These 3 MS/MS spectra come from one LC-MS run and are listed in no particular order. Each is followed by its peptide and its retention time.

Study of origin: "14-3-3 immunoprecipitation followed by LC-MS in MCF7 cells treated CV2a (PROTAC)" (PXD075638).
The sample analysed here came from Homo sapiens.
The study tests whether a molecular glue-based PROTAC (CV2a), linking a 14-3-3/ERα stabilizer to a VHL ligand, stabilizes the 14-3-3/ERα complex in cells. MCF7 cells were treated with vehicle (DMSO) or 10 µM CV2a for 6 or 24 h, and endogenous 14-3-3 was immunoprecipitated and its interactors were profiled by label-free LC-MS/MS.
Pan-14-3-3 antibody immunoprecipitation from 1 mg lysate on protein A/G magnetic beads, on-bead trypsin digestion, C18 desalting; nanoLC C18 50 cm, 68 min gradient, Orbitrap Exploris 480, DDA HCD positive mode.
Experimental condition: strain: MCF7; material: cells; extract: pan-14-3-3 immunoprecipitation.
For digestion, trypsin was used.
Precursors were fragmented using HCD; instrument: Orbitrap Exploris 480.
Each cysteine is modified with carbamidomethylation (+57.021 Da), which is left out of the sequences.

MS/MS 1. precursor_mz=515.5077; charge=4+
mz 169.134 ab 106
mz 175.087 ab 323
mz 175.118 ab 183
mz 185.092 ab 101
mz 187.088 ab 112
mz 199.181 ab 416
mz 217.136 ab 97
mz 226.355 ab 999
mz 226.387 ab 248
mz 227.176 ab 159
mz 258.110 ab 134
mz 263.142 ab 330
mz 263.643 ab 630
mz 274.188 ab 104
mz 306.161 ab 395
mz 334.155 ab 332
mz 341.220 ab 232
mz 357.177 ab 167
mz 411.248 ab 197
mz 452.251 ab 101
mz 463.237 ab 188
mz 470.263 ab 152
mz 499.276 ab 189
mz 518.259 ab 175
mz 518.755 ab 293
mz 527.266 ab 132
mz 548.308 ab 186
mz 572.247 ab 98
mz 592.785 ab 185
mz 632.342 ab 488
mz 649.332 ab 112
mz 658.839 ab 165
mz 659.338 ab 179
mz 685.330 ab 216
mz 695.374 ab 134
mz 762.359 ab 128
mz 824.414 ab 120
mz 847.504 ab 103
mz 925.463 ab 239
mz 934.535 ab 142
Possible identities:
1. QEVIYELMQTEFHHVR (confidence 99%)
Peak identities:
mz 169.134 ab 106 annotation unknown
mz 175.087 ab 323 annotation unknown
mz 175.118 ab 183 annotation y1
mz 185.092 ab 101 annotation unknown
mz 187.088 ab 112 annotation unknown
mz 199.181 ab 416 annotation unknown
mz 217.136 ab 97 annotation unknown
mz 226.355 ab 999 annotation unknown
mz 226.387 ab 248 annotation unknown
mz 227.176 ab 159 annotation unknown
mz 258.110 ab 134 annotation b2
mz 263.142 ab 330 annotation unknown
mz 263.643 ab 630 annotation unknown
mz 274.188 ab 104 annotation y2
mz 306.161 ab 395 annotation unknown
mz 334.155 ab 332 annotation unknown
mz 341.220 ab 232 annotation unknown
mz 357.177 ab 167 annotation b3
mz 411.248 ab 197 annotation y3
mz 452.251 ab 101 annotation b4-H2O
mz 463.237 ab 188 annotation y7(2+)
mz 470.263 ab 152 annotation b4
mz 499.276 ab 189 annotation unknown
mz 518.259 ab 175 annotation y8-H2O(2+)
mz 518.755 ab 293 annotation y8-NH3(2+)
mz 527.266 ab 132 annotation y8(2+)
mz 548.308 ab 186 annotation y4
mz 572.247 ab 98 annotation unknown
mz 592.785 ab 185 annotation y9(2+)
mz 632.342 ab 488 annotation unknown
mz 649.332 ab 112 annotation y10(2+)
mz 658.839 ab 165 annotation unknown
mz 659.338 ab 179 annotation unknown
mz 685.330 ab 216 annotation unknown
mz 695.374 ab 134 annotation y5
mz 762.359 ab 128 annotation b6
mz 824.414 ab 120 annotation y6
mz 847.504 ab 103 annotation unknown
mz 925.463 ab 239 annotation y7
mz 934.535 ab 142 annotation unknown
Eluted at 60.4 min

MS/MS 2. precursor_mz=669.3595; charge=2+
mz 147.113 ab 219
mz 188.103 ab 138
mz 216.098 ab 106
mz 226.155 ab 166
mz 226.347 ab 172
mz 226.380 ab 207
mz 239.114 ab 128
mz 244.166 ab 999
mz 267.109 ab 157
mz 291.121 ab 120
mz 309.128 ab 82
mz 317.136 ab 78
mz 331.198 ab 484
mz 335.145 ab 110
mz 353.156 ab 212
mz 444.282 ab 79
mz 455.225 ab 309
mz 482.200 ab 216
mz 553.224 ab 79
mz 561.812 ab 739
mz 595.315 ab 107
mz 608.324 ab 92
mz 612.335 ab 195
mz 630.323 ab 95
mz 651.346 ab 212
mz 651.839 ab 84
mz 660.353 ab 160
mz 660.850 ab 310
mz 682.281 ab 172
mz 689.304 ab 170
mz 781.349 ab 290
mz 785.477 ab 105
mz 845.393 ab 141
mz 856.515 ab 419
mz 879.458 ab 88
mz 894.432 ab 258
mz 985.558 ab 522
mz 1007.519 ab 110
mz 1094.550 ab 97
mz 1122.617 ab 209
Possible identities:
1. NTHEAEVLLSPK (confidence 99%)
Peak identities:
mz 147.113 ab 219 annotation y1
mz 188.103 ab 138 annotation a2
mz 216.098 ab 106 annotation b2
mz 226.155 ab 166 annotation y2-H2O
mz 226.347 ab 172 annotation unknown
mz 226.380 ab 207 annotation unknown
mz 239.114 ab 128 annotation TH internal
mz 244.166 ab 999 annotation y2
mz 267.109 ab 157 annotation HE internal
mz 291.121 ab 120 annotation unknown
mz 309.128 ab 82 annotation unknown
mz 317.136 ab 78 annotation unknown
mz 331.198 ab 484 annotation y3
mz 335.145 ab 110 annotation b3-H2O
mz 353.156 ab 212 annotation b3
mz 444.282 ab 79 annotation y4
mz 455.225 ab 309 annotation unknown
mz 482.200 ab 216 annotation b4
mz 553.224 ab 79 annotation unknown
mz 561.812 ab 739 annotation y10(2+)
mz 595.315 ab 107 annotation unknown
mz 608.324 ab 92 annotation unknown
mz 612.335 ab 195 annotation y11(2+)
mz 630.323 ab 95 annotation unknown
mz 651.346 ab 212 annotation unknown
mz 651.839 ab 84 annotation unknown
mz 660.353 ab 160 annotation parent-H2O(2+)
mz 660.850 ab 310 annotation parent-NH3(2+)
mz 682.281 ab 172 annotation b6
mz 689.304 ab 170 annotation unknown
mz 781.349 ab 290 annotation b7
mz 785.477 ab 105 annotation y7
mz 845.393 ab 141 annotation unknown
mz 856.515 ab 419 annotation y8
mz 879.458 ab 88 annotation unknown
mz 894.432 ab 258 annotation b8
mz 985.558 ab 522 annotation y9
mz 1007.519 ab 110 annotation b9
mz 1094.550 ab 97 annotation b10
mz 1122.617 ab 209 annotation y10
Eluted at 26.1 min

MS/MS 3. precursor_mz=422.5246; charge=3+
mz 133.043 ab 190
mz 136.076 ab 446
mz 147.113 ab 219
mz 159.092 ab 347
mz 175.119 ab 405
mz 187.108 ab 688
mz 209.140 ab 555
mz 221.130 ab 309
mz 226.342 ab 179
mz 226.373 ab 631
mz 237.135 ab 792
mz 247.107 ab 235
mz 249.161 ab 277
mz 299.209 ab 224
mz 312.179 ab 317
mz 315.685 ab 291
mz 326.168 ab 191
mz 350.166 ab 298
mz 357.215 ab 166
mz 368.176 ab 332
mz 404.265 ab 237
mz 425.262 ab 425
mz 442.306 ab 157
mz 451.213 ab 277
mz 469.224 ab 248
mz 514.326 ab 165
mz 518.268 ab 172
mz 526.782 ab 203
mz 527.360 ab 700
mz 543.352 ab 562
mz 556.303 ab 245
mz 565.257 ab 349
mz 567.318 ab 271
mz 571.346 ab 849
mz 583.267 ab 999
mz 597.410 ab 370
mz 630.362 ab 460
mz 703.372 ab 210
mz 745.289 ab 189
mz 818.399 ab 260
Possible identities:
1. CTWDFMLHR (confidence 99%)
Peak identities:
mz 133.043 ab 190 annotation a1
mz 136.076 ab 446 annotation unknown
mz 147.113 ab 219 annotation unknown
mz 159.092 ab 347 annotation imm(W)
mz 175.119 ab 405 annotation y1
mz 187.108 ab 688 annotation unknown
mz 209.140 ab 555 annotation unknown
mz 221.130 ab 309 annotation unknown
mz 226.342 ab 179 annotation unknown
mz 226.373 ab 631 annotation unknown
mz 237.135 ab 792 annotation unknown
mz 247.107 ab 235 annotation unknown
mz 249.161 ab 277 annotation unknown
mz 299.209 ab 224 annotation unknown
mz 312.179 ab 317 annotation y2
mz 315.685 ab 291 annotation unknown
mz 326.168 ab 191 annotation unknown
mz 350.166 ab 298 annotation unknown
mz 357.215 ab 166 annotation unknown
mz 368.176 ab 332 annotation unknown
mz 404.265 ab 237 annotation unknown
mz 425.262 ab 425 annotation y3
mz 442.306 ab 157 annotation unknown
mz 451.213 ab 277 annotation unknown
mz 469.224 ab 248 annotation unknown
mz 514.326 ab 165 annotation unknown
mz 518.268 ab 172 annotation unknown
mz 526.782 ab 203 annotation unknown
mz 527.360 ab 700 annotation unknown
mz 543.352 ab 562 annotation unknown
mz 556.303 ab 245 annotation y4
mz 565.257 ab 349 annotation unknown
mz 567.318 ab 271 annotation unknown
mz 571.346 ab 849 annotation unknown
mz 583.267 ab 999 annotation unknown
mz 597.410 ab 370 annotation unknown
mz 630.362 ab 460 annotation unknown
mz 703.372 ab 210 annotation y5
mz 745.289 ab 189 annotation unknown
mz 818.399 ab 260 annotation y6
Eluted at 53.4 min